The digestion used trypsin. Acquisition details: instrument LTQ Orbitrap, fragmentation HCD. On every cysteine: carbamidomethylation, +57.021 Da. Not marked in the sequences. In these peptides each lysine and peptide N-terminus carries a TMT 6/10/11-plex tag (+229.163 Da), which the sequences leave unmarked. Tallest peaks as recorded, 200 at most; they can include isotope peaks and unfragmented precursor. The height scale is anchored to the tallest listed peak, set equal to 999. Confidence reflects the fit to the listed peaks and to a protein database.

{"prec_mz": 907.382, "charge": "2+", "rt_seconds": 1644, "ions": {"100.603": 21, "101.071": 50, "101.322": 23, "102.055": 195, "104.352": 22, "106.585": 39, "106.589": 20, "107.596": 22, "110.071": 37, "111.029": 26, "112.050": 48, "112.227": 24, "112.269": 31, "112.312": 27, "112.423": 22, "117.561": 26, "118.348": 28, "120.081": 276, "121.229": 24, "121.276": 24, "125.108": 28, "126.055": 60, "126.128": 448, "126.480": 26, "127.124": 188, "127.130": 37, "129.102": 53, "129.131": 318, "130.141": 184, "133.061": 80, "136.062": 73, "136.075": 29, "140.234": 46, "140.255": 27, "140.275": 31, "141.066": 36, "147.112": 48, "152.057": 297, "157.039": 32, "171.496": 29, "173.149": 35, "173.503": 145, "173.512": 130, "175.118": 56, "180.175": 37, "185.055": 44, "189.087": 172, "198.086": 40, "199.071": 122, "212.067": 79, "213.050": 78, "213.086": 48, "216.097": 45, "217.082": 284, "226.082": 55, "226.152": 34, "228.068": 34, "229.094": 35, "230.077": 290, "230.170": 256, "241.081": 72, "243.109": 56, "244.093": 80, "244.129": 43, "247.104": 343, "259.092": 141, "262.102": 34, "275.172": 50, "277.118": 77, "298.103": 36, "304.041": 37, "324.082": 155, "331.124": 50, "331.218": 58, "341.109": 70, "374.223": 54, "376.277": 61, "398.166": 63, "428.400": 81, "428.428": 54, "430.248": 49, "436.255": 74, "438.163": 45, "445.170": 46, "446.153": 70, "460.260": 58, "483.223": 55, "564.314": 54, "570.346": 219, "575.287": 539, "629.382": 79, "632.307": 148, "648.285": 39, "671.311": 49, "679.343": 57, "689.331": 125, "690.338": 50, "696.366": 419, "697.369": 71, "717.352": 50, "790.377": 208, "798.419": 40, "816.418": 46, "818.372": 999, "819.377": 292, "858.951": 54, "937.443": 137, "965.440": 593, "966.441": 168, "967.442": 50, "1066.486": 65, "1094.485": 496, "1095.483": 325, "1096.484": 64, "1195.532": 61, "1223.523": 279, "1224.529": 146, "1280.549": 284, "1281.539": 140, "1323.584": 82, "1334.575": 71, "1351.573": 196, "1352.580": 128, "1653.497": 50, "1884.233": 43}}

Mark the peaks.
102.06 = immonium E, 120.08 = immonium F, 126.13 = tag reporter, 127.12 = tag reporter, 127.13 = tag reporter, 129.13 = tag reporter, 130.14 = tag reporter, 133.06 = y1, 189.09 = int SE-CO, 198.09 = int GAS-H2O, 199.07 = int SE-H2O, 216.10 = int GAS, 217.08 = int SE, 226.08 = int EN-H2O, 229.09 = y2-H2O, 230.08 = y2-NH3, 230.17 = tag ion, 241.08 = int EE-H2O, 244.09 = int EN, 247.10 = y2, 259.09 = int EE, 277.12 = int EF, 331.12 = int SEN, 331.22 = b1, 445.17 = y4-H2O, 446.15 = y4-NH3, 460.26 = b2, 575.29 = b3, 632.31 = b4, 689.33 = b5, 690.34 = b5 isotope, 790.38 = a6, 818.37 = b6, 819.38 = b6 isotope, 937.44 = a7, 965.44 = b7, 966.44 = b7 isotope, 967.44 = b7 2nd isotope, 1066.49 = a8, 1094.49 = b8, 1095.48 = b8 isotope, 1096.48 = b8 2nd isotope, 1195.53 = a9, 1223.52 = b9, 1224.53 = b9 isotope, 1280.55 = b10, 1323.58 = a11, 1351.57 = b11, 1352.58 = b11 isotope

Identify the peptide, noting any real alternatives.
TEDGGEFEEGASENN (0.99)